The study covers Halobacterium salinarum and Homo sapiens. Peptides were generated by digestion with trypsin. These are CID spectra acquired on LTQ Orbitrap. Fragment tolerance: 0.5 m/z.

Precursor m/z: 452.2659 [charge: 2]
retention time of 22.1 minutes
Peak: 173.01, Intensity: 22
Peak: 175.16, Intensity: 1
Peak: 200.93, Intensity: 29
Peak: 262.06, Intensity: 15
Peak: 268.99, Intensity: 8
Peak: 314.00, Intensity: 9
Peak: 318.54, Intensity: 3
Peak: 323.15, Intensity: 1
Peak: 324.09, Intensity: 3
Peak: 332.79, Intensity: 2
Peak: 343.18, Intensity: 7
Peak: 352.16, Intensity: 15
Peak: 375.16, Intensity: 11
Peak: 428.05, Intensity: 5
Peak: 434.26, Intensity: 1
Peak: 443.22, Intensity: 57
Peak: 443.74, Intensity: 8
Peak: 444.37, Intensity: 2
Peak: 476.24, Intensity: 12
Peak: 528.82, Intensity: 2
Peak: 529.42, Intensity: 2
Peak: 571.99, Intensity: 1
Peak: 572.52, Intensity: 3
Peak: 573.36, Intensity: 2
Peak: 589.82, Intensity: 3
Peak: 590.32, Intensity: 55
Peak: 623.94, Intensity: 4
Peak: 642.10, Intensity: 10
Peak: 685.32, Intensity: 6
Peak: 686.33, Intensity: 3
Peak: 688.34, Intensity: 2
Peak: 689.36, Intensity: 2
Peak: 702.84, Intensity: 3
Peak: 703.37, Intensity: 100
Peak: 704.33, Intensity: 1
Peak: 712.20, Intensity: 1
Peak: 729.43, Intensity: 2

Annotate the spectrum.
173.01  a2
200.93  b2
262.06  y2
314.00  b3
352.16  y6^2+
375.16  y3
428.05  b4
443.22  precursor-H2O^2+
476.24  y4
529.42  b5
590.32  y5
642.10  b6
685.32  y6-H2O
703.37  y6
704.33  y6 M+1
729.43  b7

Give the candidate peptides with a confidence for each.
SLINTISR
ID confidence: confident, 99%

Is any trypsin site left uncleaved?
Missed sites: 0.

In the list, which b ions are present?
b2, b3, b4, b5, b6 and b7.

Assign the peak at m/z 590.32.
The peak at m/z 590.32 belongs to y5, i.e. the last 5 residues (NTISR), charge 1+.